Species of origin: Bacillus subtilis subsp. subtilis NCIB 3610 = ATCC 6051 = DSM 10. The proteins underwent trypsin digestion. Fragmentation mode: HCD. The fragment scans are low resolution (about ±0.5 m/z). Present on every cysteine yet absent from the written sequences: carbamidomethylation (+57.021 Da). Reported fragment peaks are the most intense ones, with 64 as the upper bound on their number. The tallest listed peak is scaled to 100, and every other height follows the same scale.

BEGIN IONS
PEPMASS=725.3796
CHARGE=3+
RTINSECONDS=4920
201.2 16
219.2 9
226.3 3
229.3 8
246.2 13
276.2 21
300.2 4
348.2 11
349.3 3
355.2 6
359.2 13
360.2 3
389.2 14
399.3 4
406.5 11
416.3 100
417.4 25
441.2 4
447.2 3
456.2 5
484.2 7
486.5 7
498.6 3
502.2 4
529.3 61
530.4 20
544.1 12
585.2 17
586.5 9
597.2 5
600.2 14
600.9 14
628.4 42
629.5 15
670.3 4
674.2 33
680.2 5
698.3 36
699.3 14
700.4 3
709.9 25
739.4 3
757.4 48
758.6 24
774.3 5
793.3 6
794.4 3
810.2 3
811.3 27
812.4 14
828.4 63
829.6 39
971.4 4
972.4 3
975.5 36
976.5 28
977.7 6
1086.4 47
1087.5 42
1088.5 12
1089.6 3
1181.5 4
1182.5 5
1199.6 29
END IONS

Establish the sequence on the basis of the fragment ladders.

With m/z 725.3796 and charge 3+, the precursor has a neutral mass of 2173.117 Da.

Beginning at water plus a proton (19.018), read the y ions from the C-terminus:
y2 246.2: +227.2 = a gap, perhaps A + R, or K/Q + V, or L/I + N
y3 359.2: +113.0 = L/I
y4 416.3: +57.1 = G
y5 529.3: +113.0 = L/I
y6 628.4: +99.1 = V
y7 757.4: +129.0 = E
y8 828.4: +71.0 = A
y9 975.5: +147.1 = F
Last y ion to MH+: 1198.6 = a gap that this step does not resolve

b series, read from the N-terminus, beginning at a proton (1.007):
b 456.2: +455.2 = a gap that this step does not resolve
b 585.2: +129.0 = E
b 698.3: +113.1 = L/I
b 811.3: +113.0 = L/I
b 971.4: +160.1 = C(+57.02)
b 1086.4: +115.0 = D
b 1199.6: +113.2 = L/I

Result: <455.2>ELLCDLFAEVLGL<227.2>, incomplete where a mass is shown. L is written for L/I.

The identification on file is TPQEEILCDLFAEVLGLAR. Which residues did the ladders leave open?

455.2 Da is TPQE, whose residues add up to 455.202.
227.2 Da is AR, whose residues add up to 227.138.
Its calculated mass is 2173.109 Da, and the precursor gives 2173.117.

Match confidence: 99%
Annotation: y2 = 246.2; y3 = 359.2; y3 isotope = 360.2; y4-NH3 = 399.3; y4 = 416.3; y4 isotope = 417.4; b4 = 456.2; y5 = 529.3; y5 isotope = 530.4; b9++ = 544.1; b5 = 585.2; b10++ = 600.2; y6 = 628.4; y6 isotope = 629.5; a6 = 670.3; b11++ = 674.2; b6-H2O = 680.2; b6 = 698.3; b6 isotope = 699.3; y7 = 757.4; y7 isotope = 758.6; b7 = 811.3; b7 isotope = 812.4; y8 = 828.4; y8 isotope = 829.6; b8 = 971.4; b8 isotope = 972.4; y9 = 975.5; y9 isotope = 976.5; b9 = 1086.4; b10-H2O = 1181.5; b10-NH3 = 1182.5; b10 = 1199.6